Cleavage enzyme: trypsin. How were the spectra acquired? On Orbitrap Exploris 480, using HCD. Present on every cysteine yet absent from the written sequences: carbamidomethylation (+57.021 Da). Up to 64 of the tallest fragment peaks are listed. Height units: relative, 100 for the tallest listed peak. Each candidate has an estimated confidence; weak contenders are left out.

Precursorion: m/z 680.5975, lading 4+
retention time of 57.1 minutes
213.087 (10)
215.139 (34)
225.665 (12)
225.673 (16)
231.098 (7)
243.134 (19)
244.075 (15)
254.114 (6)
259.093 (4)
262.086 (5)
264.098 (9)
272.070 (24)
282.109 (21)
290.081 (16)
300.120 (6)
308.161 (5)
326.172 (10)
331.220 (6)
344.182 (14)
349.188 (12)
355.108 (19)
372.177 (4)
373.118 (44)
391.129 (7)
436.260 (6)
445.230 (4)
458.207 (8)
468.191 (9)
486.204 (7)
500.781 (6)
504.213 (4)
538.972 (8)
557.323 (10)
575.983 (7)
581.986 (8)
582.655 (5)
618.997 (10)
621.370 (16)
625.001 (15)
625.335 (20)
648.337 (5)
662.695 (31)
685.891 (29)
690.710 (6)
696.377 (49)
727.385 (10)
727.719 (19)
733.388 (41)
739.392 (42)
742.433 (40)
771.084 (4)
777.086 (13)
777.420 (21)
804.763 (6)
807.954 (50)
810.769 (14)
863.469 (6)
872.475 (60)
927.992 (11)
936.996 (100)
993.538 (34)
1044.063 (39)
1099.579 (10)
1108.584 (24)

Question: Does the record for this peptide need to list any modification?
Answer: No reportable modification.

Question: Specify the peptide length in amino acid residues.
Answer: It has 22 residues.

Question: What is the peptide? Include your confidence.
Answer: ECTLETLEEMLEKLEVVVNERR, firm

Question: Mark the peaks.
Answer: y15^2 936.996; y14^2 872.475; y13^2 807.954; y17^3 696.377; b3-H2O 373.118; y18^3 739.392; y12^2 742.433; y17^2 1044.063; y16^2 993.538; int TL 215.139; y16^3 662.695; y11^2 685.891; y18^2 1108.584; b2-H2O 272.070; y19^3 iso1 777.420; y15^3 iso1 625.335; int LE 243.134; y10^2 621.370; b2 290.081; y15^3 625.001; int TLE 344.182; y20^3 810.769; y19^3 777.086; y15-H2O^2 927.992; y9^2 557.323; int TLE-H2O 326.172; y18-H2O^2 1099.579; int ET-H2O 213.087; y13^3 538.972; y14^3 581.986; b4-H2O 486.204; b3 391.129; int ET 231.098; y14-H2O^2 863.469; y7^2 436.260; y2 331.220; y8^2 500.781; y21^4 648.337; a2 262.086; int EE 259.093; int TLET 445.230; int LEE 372.177; b4 504.213